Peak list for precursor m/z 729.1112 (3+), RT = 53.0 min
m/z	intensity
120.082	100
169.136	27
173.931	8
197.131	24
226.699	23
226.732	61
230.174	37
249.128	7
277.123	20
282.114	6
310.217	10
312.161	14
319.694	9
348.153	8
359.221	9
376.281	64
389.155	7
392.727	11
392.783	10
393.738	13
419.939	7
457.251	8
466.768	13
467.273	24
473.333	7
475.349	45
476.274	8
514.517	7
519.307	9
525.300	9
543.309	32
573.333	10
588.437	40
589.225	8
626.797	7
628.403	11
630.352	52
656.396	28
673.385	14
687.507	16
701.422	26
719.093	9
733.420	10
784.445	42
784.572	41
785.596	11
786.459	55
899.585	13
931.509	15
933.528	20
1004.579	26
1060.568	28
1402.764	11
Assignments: 120.082 Imm-F, 376.281 y1, 475.349 y2, 784.445 b5, 784.572 y5, 588.437 y3, 230.174 intact tag, 543.309 b3, 1060.568 b7, 656.396 b4, 169.136 internal-PV-CO, 701.422 y10^2, 197.131 internal-PV, 277.123 internal-FE, 687.507 y4, 931.509 b6, 312.161 internal-DPV, 899.585 y6, 628.403 a4, 392.783 y5^2, 310.217 internal-PVL, 359.221 b1, 525.300 b3-H2O, 249.128 internal-FE-CO
Candidates:
1. [+229.1629]-EPSLQFELLDPVLVK[+229.1629] [0.99]
Modifications: a TMT 6/10/11-plex tag on the N-terminus and a TMT 6/10/11-plex tag on K15
Share of listed intensity explained: 59%
Backbone bonds with an ion: 12 of 14
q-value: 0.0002
Neutral mass: 2184.312 Da
Order not shown by the fragments: P2-S3

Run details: The origin of the sample is Arabidopsis thaliana. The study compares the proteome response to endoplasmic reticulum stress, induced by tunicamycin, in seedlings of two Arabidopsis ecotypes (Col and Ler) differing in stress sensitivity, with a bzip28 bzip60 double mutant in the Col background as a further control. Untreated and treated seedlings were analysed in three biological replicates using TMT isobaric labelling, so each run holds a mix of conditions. Sample details: material: whole seedlings. The protease here was trypsin. Mass spectrometer Q Exactive, fragmentation HCD.